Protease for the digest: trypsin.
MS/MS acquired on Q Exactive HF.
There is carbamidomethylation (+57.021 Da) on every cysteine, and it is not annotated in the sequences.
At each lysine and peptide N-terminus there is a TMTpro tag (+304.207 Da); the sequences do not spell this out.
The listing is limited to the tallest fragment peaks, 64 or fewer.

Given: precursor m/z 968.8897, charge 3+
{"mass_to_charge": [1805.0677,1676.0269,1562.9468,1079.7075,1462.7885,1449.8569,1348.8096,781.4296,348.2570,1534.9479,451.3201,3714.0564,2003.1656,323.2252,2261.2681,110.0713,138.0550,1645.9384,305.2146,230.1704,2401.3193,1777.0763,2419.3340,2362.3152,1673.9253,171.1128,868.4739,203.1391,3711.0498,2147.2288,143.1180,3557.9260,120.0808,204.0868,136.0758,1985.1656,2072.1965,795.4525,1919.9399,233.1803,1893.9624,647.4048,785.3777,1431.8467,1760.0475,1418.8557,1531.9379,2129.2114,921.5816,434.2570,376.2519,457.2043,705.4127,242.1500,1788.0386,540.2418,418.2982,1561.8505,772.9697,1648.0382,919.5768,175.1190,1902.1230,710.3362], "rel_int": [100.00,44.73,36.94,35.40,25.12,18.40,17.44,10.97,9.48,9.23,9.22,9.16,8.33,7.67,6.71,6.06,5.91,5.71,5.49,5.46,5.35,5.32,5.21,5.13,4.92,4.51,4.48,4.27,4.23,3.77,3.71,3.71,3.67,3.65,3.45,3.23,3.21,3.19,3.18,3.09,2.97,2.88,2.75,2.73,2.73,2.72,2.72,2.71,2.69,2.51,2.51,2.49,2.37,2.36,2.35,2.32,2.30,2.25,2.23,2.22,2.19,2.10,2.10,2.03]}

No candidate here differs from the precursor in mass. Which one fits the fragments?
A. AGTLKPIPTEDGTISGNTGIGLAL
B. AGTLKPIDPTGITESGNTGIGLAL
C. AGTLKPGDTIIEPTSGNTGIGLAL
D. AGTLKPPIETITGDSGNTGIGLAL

The peptide is AGTLKPGDTIIEPTSGNTGIGLAL (C).

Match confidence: 0.99
Peak labels: {"int. GI-CO": 143.1180, "int. GI": 171.1128, "y2": 203.1391, "int. GLA": 242.1500, "whole tag": 305.2146, "a1": 348.2570, "b1": 376.2519, "int. PTSGN": 457.2043, "b4": 647.4048, "b10-H2O 2+": 772.9697, "b5": 1079.7075, "b8": 1348.8096, "b9-H2O": 1431.8467, "b9": 1449.8569, "a10": 1534.9479, "b10": 1562.9468, "a11": 1648.0382, "b11": 1676.0269, "a12": 1777.0763, "b12-NH3": 1788.0386, "b12": 1805.0677, "b13": 1902.1230, "b14-H2O": 1985.1656, "b14": 2003.1656, "b15-H2O": 2072.1965, "b16-H2O": 2129.2114, "b16": 2147.2288, "b17": 2261.2681, "b18": 2362.3152, "b19-H2O": 2401.3193, "b19": 2419.3340}